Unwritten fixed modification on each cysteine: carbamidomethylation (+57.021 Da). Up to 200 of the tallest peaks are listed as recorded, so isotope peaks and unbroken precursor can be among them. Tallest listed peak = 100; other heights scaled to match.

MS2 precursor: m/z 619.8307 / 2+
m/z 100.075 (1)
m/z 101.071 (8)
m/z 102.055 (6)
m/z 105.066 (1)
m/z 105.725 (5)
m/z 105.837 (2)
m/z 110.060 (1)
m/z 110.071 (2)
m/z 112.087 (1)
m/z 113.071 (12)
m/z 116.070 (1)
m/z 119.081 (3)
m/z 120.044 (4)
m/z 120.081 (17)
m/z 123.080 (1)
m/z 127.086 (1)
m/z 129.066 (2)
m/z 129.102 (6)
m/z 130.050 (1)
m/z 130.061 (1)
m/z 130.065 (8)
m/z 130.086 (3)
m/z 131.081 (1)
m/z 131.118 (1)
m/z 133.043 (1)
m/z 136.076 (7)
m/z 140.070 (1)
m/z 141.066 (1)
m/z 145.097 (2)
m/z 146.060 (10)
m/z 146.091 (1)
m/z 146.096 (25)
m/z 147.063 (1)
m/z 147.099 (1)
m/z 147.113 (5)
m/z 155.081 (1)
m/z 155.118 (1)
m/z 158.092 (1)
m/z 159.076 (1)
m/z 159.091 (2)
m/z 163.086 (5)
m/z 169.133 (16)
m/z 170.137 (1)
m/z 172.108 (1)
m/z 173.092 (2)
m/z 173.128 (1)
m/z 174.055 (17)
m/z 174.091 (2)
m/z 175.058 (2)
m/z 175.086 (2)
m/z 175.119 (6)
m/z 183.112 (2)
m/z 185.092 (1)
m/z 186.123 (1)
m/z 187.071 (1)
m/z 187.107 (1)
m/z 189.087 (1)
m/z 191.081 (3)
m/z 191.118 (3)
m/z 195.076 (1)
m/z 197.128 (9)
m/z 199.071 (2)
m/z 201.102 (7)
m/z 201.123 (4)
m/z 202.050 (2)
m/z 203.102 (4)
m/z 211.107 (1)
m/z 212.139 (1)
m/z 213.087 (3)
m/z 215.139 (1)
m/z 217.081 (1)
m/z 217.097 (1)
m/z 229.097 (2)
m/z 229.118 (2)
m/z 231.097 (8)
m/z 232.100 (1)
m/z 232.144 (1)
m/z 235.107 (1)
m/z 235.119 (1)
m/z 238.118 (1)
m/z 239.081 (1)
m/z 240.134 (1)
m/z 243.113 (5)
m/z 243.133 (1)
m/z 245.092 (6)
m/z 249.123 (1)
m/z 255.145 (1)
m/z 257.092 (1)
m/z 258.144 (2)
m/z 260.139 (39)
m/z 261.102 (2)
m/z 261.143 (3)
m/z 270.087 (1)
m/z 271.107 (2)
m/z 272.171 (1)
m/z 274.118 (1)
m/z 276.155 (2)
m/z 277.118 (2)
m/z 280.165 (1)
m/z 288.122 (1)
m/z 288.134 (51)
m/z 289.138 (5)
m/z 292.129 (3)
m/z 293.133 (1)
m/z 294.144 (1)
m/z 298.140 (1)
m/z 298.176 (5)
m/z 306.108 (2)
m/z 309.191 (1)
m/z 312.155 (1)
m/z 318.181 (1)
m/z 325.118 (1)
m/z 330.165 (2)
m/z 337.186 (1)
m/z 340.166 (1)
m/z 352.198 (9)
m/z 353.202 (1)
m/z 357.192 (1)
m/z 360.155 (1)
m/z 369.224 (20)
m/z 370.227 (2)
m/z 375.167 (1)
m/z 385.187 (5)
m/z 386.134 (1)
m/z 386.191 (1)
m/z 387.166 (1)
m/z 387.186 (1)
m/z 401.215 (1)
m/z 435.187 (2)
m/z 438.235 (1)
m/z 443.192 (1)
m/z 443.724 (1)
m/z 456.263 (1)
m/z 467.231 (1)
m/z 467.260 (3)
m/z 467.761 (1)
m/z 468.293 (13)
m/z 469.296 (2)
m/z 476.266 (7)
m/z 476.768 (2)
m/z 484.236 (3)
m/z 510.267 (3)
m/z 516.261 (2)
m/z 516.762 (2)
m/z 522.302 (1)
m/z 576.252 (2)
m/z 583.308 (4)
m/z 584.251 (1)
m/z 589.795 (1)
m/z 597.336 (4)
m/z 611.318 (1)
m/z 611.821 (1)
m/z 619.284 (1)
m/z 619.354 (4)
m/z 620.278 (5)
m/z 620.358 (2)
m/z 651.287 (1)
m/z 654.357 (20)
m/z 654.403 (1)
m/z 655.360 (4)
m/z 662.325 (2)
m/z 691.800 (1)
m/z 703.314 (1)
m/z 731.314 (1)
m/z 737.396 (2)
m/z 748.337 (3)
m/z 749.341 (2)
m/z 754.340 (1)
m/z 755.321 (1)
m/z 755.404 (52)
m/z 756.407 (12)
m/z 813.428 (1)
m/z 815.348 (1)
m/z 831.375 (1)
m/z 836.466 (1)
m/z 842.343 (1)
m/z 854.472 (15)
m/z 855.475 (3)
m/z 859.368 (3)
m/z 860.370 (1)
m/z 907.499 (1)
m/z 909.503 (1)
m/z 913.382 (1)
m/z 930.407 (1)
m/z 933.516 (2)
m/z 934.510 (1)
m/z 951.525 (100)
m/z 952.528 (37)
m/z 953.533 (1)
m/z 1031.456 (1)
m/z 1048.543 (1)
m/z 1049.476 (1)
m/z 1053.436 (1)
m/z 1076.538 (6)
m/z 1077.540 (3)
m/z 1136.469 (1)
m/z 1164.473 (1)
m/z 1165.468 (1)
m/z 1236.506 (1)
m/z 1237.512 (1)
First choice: [Delta:H(2)C(2)]-FNPVTGEVPPR (prob. 80%)
Measured neutral mass: 1237.647 Da
What each peak is:
102.055	immonium E
112.087	immonium R-NH3
120.081	immonium F
131.081	int TG-CO
141.066	int TG-H2O
146.096	a1
147.099	a1 isotope
158.092	y1-NH3
159.076	int TG
169.133	int PV-CO
170.137	int PV-CO isotope
173.128	int VT-CO
174.091	b1
175.119	y1
183.112	int VT-H2O
187.071	int GE
197.128	int PV
201.123	int VT
211.107	int EV-H2O
229.118	int EV
240.134	int VTG-H2O
255.145	y2-NH3
258.144	int VTG
260.139	a2
261.143	a2 isotope
271.107	b2-NH3
272.171	y2
280.165	int PVT-H2O
288.134	b2
289.138	b2 isotope
298.176	int PVT
352.198	y3-NH3
353.202	y3-NH3 isotope
357.192	a3
369.224	y3
370.227	y3 isotope
385.187	b3
386.191	b3 isotope
387.186	int VTGE
467.231	b4-NH3
467.260	y9-H2O^2
467.761	y9-H2O^2 isotope
468.293	y4
469.296	y4 isotope
476.266	y9^2
476.768	y9^2 isotope
583.308	int PVTGEV
597.336	y5
611.318	precursor-NH3^2
611.821	precursor-NH3^2 isotope
654.357	y6
655.360	y6 isotope
737.396	y7-H2O
754.340	b7-NH3
755.404	y7
756.407	y7 isotope
836.466	y8-H2O
854.472	y8
855.475	y8 isotope
933.516	y9-H2O
951.525	y9
952.528	y9 isotope
953.533	y9 2nd isotope
1048.543	y10-NH3

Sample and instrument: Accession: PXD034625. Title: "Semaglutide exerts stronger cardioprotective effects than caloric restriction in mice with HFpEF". The sample is from Mus musculus. The sample: material: blood plasma. Proteins were cut into peptides with trypsin. Ions fragmented via HCD.